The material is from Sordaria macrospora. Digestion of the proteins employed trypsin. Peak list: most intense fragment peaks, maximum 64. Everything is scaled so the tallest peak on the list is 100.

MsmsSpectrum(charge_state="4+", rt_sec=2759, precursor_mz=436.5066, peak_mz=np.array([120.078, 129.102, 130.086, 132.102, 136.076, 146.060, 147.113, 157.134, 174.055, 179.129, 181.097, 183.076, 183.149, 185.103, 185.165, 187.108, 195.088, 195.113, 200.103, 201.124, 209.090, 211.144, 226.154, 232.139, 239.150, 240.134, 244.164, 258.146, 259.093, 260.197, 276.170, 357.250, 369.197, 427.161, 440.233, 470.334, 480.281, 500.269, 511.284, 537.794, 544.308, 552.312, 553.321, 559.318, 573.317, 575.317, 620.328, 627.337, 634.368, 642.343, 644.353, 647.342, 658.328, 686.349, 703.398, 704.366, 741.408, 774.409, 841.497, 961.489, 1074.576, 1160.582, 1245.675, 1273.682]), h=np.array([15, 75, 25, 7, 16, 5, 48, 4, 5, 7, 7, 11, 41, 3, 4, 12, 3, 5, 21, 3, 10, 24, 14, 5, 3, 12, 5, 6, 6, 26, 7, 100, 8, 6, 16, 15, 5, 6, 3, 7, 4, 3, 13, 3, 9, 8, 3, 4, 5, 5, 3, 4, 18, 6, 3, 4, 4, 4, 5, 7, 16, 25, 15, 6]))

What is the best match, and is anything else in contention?
AQKEGLFKEEILPLK (99%)

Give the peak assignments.
129.10 [y1-18], 130.09 [y1-17], 147.11 [y1], 179.13 [y3^2], 183.08 [b2-17], 183.15 [int(LP-28)], 200.10 [b2], 211.14 [int(LP)], 240.13 [int(KE-18)], 258.15 [int(KE)], 259.09 [int(EE)], 260.20 [y2], 276.17 [int(FK)], 357.25 [y3], 470.33 [y4], 500.27 [int(KEEI)], 774.41 [b7], 841.50 [y7], 1160.58 [b10], 1245.68 [a11], 1273.68 [b11]

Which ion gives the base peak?
The signal at m/z 357.250 is annotated y3: the last 3 residues (PLK), charge 1+.

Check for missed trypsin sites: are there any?
The count is 2, after K3 and K8.

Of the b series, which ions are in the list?
b2, b7, b10 and b11.